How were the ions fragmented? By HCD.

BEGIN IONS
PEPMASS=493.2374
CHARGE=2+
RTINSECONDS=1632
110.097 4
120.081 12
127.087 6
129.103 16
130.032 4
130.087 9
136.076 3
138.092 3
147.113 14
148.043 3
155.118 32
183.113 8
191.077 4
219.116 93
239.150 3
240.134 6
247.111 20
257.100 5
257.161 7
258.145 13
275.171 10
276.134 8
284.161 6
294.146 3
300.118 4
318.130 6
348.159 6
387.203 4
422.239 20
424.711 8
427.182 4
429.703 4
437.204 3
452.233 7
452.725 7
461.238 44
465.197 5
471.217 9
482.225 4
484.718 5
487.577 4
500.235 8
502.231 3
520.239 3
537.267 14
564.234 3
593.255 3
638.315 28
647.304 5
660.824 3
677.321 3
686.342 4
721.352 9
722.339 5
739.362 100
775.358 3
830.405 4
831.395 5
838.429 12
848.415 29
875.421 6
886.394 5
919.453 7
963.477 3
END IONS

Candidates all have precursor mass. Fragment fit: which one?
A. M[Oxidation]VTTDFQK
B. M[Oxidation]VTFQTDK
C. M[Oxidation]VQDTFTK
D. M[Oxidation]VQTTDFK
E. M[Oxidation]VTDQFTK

A, peptide M[Oxidation]VTTDFQK. Count of matched b and y ions: 10 for A, 6 for B, 4 for C, 4 for D and 6 for E.

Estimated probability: 99%
Fragment assignments:
739.362	y(6)
219.116	a(2)
461.238	prec-CH4SO++
638.315	y(5)
422.239	y(3)
247.111	b(2)
129.103	y(1)-H2O
147.113	y(1)
537.267	y(4)
258.145	y(2)-NH3
838.429	y(7)
120.081	imm. F
275.171	y(2)
130.087	y(1)-NH3
721.352	y(6)-H2O
276.134	int FQ
183.113	b(2)-CH4SO
500.235	b(5)-CH4SO
257.161	y(2)-H2O
318.130	int TTD
348.159	b(3)
284.161	b(3)-CH4SO
465.197	int TTDF
722.339	y(6)-NH3
647.304	b(6)-CH4SO
300.118	int TTD-H2O
564.234	b(5)
775.358	b(7)-CH4SO
520.239	y(4)-NH3